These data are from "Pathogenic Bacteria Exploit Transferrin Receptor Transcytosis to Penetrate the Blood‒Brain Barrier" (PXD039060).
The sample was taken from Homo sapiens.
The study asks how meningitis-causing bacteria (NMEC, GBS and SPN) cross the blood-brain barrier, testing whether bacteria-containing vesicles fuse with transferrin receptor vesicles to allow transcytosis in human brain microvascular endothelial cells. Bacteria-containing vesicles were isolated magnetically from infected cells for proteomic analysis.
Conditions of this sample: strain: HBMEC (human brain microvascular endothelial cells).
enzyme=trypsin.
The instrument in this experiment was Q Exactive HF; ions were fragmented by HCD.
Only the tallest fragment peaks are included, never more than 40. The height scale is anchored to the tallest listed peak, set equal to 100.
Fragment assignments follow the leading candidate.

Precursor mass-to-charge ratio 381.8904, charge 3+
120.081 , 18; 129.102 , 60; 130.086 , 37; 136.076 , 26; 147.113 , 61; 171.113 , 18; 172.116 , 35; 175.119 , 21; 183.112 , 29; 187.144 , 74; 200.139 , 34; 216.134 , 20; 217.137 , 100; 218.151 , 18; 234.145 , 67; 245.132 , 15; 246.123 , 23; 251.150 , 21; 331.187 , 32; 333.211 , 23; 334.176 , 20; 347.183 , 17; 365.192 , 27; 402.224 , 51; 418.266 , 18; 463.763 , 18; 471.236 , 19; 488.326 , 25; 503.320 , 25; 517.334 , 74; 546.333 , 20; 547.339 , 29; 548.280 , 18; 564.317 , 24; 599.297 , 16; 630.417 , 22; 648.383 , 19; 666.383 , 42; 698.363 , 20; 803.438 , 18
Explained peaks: 147.113 = y1, 234.145 = y2, 333.211 = y3, 503.320 = y5, 666.383 = y6, 803.438 = y7, 402.224 = y7++, 129.102 = y1-H2O, 130.086 = y1-NH3, 216.134 = y2-H2O, 200.139 = a2, 334.176 = YAV internal, 365.192 = NLH internal, 471.236 = HYAV internal, 136.076 = imm Y
Putative peptide: LNLHYAVVSK (very high)
Mods: none
Chemical formula: C53H86N14O14
Monoisotopic mass: 1142.6448 Da
Error: +4.0 ppm
Intensity explained: 42%
Cleavages seen: 6 of 9
Organism: Homo sapiens
Observed mass: 1142.649 Da
Order taken from the database: L1-L3, A6-V7